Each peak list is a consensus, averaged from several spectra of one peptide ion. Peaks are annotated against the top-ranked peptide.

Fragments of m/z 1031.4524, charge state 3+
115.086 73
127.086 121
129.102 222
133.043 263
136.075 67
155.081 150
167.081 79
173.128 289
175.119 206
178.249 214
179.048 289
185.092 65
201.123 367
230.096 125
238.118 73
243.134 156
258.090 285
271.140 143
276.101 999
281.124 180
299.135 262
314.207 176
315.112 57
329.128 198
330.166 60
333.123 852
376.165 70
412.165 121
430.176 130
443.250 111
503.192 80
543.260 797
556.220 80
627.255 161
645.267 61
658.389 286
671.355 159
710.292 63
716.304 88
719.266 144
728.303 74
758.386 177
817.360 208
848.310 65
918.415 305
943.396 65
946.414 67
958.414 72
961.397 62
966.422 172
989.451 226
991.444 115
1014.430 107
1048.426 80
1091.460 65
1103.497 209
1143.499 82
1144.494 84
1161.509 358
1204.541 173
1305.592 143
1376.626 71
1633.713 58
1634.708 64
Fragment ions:
int GP-CO	127.086
immonium C(cam)	133.043
int GP	155.081
int PS-H2O	167.081
a2	173.128
y1	179.048
int PS	185.092
b2	201.123
int LE	243.134
y2-H2O	258.090
y2	276.101
int PSN-H2O	281.124
int PSN	299.135
b3	314.207
y3-H2O	315.112
int PC[+57.0215]A	329.128
int LES	330.166
y3	333.123
int C[+57.0215]SK	376.165
int PC[+57.0215]AT	430.176
b4	443.250
int DC[+57.0215]NL	503.192
y5	543.260
int PSNPC[+57.0215]	556.220
int PSNPC[+57.0215]A	627.255
int PC[+57.0215]ATTN	645.267
y6	671.355
y7	758.386
y15++	817.360
y8	918.415
y18++	966.422
y9	989.451
b9	1048.426
y10	1103.497
b10-H2O	1143.499
b10-H2O iso1	1144.494
b10	1161.509
y11	1204.541
y12	1305.592
y13	1376.626
y15	1633.713
y15 iso1	1634.708
Best hit: SLLESEDC[+57.0215]NLPSNPC[+57.0215]ATTNAC[+57.0215]SKPIGPC[+57.0215]
Chance of being right: 99%
Elemental formula: C124H202N36O48S4 | Calculated monoisotopic mass: 3091.3355 Da | Backbone bonds with an ion: 18 of 27 | Stretches of unproven order: S1-L2, S5-N9, P11-N13, P14-C15, P24-I25

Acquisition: Sample: Homo sapiens. Fragmentation method: HCD.